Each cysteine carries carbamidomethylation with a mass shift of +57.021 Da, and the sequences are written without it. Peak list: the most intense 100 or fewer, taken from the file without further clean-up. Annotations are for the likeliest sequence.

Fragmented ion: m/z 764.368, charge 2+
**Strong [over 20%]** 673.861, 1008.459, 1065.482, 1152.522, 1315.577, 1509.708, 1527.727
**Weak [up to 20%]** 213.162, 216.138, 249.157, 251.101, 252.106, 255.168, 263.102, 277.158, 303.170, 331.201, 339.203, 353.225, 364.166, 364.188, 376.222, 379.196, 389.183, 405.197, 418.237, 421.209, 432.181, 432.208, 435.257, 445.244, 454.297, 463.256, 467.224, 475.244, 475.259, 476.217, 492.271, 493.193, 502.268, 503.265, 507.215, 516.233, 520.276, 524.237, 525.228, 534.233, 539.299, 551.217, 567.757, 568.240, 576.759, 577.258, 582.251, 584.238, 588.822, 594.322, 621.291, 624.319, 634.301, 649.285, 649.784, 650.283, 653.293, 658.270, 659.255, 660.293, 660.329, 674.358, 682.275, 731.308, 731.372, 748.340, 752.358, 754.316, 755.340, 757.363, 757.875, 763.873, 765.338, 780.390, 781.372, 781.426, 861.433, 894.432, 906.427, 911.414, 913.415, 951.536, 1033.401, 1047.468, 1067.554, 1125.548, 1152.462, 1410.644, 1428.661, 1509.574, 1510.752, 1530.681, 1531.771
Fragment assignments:
405.197 y3
634.301 y5
748.340 y6
911.414 y7
1008.459 y8
1065.482 y9
1152.522 y10
576.759 y10 2+
1315.577 y11
1428.661 y12
213.162 b2
376.222 b3
463.256 b4
520.276 b5
780.390 b7
894.432 b8
516.233 y4-NH3
1047.468 y9-H2O
524.237 y9-H2O 2+
567.757 y10-H2O 2+
649.285 y11-H2O 2+
1410.644 y12-H2O
445.244 b4-H2O
502.268 b5-H2O
435.257 a4
1527.727 parent
251.101 int(YS)
364.188 int(LYS)
421.209 int(LYSG)
507.215 int(YNTQ)
577.258 y10 2+ isotope
649.784 y11-H2O 2+ isotope
650.283 y11-H2O 2+ 2nd isotope
Peptide call: VLYSGPYNTQEEK [99%]
Formula: C68H102N16O24 | Intensity explained: 67% | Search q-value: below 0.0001

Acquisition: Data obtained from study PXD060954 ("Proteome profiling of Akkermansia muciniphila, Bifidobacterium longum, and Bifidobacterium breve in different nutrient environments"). The sample was prepared from Akkermansia muciniphila ATCC BAA-835. Recorded for this sample: strain: ATCC BAA-835; treatment: monoculture; medium: BHI base medium; material: cell pellet; time: 24 h. Peptides were generated by digestion with trypsin. These spectra were measured on timsTOF Pro.